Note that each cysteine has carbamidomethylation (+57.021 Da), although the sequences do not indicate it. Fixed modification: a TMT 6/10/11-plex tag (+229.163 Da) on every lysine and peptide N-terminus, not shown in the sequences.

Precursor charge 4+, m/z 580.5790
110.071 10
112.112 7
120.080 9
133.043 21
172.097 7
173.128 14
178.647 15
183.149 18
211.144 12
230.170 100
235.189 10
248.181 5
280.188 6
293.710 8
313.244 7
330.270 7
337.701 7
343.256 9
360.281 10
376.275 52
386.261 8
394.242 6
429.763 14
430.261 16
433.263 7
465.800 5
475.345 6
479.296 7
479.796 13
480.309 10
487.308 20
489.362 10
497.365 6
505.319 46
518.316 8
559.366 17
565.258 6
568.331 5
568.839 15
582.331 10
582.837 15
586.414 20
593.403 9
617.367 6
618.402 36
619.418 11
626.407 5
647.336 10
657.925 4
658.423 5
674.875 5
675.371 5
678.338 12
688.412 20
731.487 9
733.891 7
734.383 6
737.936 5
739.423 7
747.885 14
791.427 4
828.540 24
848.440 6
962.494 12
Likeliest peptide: LHHGLAVFQDEGAEPLK, probability 99%
Formula: C100[13C]8H169N25[15N]2O29 | Mass error: +3.5 ppm | Intensity explained: 32% | Cleavages seen: 10 of 16 | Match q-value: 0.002 | Cleavage: one end was not made by the enzyme | Stretches of unproven order: F8-E14
What each peak is:
mz,ion
110.071,immonium H
120.080,immonium F
230.170,whole tag
293.710,y3^2
337.701,b4^2
343.256,b1
376.275,y1
394.242,b5^2
429.763,b6^2
479.296,b7^2
480.309,b2
489.362,y2
586.414,y3
617.367,b3

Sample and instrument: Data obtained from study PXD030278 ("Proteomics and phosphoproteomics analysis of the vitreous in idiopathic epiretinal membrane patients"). Sampled organism(s): Homo sapiens. Recorded for this sample: material: vitreous humor. Protease: trypsin. Mass spectrometer: Orbitrap Exploris 480. Fragmentation method: HCD.